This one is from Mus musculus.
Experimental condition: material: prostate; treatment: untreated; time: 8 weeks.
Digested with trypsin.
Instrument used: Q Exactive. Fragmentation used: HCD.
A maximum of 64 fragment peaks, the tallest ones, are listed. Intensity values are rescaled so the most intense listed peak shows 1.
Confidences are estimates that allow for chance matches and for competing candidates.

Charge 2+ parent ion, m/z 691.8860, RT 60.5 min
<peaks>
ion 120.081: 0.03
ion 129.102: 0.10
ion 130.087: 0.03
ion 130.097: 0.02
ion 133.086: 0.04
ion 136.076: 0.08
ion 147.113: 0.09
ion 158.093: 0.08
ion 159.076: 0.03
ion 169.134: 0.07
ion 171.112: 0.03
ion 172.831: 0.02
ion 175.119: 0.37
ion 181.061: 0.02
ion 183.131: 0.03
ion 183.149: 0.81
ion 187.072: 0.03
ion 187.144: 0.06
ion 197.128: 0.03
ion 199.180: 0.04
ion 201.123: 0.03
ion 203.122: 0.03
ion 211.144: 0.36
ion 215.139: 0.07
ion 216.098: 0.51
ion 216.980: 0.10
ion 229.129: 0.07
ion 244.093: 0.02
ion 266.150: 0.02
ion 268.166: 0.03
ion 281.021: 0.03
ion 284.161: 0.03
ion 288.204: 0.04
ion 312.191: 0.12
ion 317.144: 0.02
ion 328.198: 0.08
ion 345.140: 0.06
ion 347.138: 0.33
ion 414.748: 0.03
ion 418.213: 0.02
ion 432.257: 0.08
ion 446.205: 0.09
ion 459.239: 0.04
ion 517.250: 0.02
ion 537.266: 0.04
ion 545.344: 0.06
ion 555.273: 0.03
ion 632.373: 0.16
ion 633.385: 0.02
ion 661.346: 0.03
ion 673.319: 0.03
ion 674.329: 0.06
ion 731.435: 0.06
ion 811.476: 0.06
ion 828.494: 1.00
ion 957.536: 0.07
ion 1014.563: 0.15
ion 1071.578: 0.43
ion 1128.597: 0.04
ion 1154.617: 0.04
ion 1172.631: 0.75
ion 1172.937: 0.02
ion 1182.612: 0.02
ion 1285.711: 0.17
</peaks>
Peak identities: 158.093: y1-NH3 | 159.076: internal TG | 169.134: internal PV-CO | 171.112: internal LG | 175.119: y1 | 183.149: a2 | 187.072: internal GE | 187.144: internal LT-CO | 197.128: internal PV | 201.123: internal SL | 211.144: b2 | 215.139: internal LT | 216.098: internal TGG | 244.093: internal GGE | 266.150: internal PVS-H2O | 284.161: internal PVS | 288.204: y2 | 312.191: b3 | 345.140: internal TGGE | 414.748: y8²⁺ | 432.257: y4 | 537.266: b6-H2O | 545.344: y5 | 555.273: b6 | 632.373: y6 | 731.435: y7 | 828.494: y8 | 957.536: y9 | 1014.563: y10 | 1071.578: y11 | 1154.617: y12-H2O | 1172.631: y12 | 1285.711: y13
What it could be:
1. PLTGGEPVSLGSLR 0.99
Monoisotopic mass: 1381.7565 Da
Precursor mass error: +0.7 ppm
Share of listed intensity explained: 78%
Backbone bonds with an ion: 12 of 13
Protein: Glutathione peroxidase 1 (Gpx1, P11352)
Location: 21-34
Measured neutral mass: 1381.757 Da